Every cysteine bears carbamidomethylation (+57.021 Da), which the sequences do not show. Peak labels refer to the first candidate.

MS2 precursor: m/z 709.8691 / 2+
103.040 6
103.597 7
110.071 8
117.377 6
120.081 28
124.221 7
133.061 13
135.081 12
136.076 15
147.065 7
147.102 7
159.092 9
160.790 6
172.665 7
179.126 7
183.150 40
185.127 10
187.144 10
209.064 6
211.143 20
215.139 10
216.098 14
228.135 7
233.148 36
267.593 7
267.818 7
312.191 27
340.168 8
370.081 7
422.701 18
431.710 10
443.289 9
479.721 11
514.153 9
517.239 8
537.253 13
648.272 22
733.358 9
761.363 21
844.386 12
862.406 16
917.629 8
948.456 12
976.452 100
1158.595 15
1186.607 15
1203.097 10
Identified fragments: y2 +TL (233.148); y4 +PI (443.289); b5 (517.239); b6 +M (648.272); b7 +I (761.363); b8 +T (862.406); b8++ (431.710); b9 +N (976.452); b10++ +P (537.253); b11 +I (1186.607); y2-H2O (215.139); b8-H2O (844.386); b8-H2O++ (422.701); b9-H2O++ (479.721); a9 (948.456); a11 (1158.595); internal PI-CO (183.150); internal PI (211.143); internal TN (216.098); internal PIT (312.191)
Proposed peptide: RSESGMITNPITL 0.99
Error: +0.1 ppm | Intensity explained: 64% | Bond coverage: 7 of 12 | Measured neutral mass: 1417.724 Da | Termini: one end was not made by the enzyme | Order not fixed by the main ion series: R1-G5, T12-L13

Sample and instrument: The digestion used trypsin. Spectra were acquired by HCD fragmentation; the instrument was Q Exactive HF.